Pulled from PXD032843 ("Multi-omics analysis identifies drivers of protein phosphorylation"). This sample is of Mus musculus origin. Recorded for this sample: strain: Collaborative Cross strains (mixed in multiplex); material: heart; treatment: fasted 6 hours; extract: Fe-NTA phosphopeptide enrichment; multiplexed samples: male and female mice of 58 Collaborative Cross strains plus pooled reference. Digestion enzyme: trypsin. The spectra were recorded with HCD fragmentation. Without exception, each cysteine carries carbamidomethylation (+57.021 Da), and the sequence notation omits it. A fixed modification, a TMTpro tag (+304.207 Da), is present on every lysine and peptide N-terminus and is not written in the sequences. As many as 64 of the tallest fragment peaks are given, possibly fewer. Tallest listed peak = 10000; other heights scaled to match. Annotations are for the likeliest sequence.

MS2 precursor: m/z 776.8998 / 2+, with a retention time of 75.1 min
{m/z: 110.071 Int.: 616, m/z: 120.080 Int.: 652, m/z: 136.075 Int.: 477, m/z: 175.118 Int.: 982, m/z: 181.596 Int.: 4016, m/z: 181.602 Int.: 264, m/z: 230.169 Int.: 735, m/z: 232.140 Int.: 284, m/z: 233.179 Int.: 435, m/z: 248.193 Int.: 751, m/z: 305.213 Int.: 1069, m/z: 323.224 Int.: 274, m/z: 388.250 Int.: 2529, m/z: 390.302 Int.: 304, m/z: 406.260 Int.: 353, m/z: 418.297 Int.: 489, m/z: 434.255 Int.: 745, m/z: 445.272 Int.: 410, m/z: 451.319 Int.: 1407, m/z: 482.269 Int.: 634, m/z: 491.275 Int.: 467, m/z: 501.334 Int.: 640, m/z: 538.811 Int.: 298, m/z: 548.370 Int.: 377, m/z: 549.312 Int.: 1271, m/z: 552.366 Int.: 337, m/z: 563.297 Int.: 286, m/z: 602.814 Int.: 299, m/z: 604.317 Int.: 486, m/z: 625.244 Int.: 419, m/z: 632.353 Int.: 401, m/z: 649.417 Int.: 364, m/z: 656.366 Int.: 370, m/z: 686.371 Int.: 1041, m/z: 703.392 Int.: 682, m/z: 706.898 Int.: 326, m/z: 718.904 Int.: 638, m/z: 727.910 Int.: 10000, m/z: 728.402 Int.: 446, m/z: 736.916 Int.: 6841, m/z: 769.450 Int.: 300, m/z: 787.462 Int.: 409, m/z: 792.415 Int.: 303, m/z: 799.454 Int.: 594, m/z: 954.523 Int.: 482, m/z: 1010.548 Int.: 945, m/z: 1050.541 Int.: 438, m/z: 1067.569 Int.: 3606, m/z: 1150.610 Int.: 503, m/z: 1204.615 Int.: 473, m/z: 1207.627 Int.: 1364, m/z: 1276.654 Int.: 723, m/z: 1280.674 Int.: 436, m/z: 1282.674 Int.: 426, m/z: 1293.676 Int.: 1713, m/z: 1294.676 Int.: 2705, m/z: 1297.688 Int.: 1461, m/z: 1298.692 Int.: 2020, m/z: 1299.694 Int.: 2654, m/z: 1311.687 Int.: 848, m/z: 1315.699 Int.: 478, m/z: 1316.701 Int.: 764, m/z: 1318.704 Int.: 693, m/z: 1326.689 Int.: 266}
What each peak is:
ion	m/z
y(1) +R	175.118
y(2) +G	232.140
y(5) +GLF	549.312
y(6) +H	686.371
y(7) +L	799.454
y(9) +PN	1010.548
y(10) +G	1067.569
y(10)-NH3	1050.541
b(2)-H3PO4	445.272
b(4)-H3PO4	656.366
b(5)-H3PO4	769.450
b(7)-H3PO4++	482.269
b(8)-H3PO4++	538.811
precursor-H3PO4++	727.910
internal PNLHGL	632.353
Imm-H	110.071
Imm-F	120.080
intact tag	305.213
Possible identities:
1) T[Phospho]GPNLHGLFGR: confident, 99%
Theoretical neutral mass: 1551.7884 Da
Error: -2.1 ppm
Intensity explained: 35%
Bonds covered: 7 of 10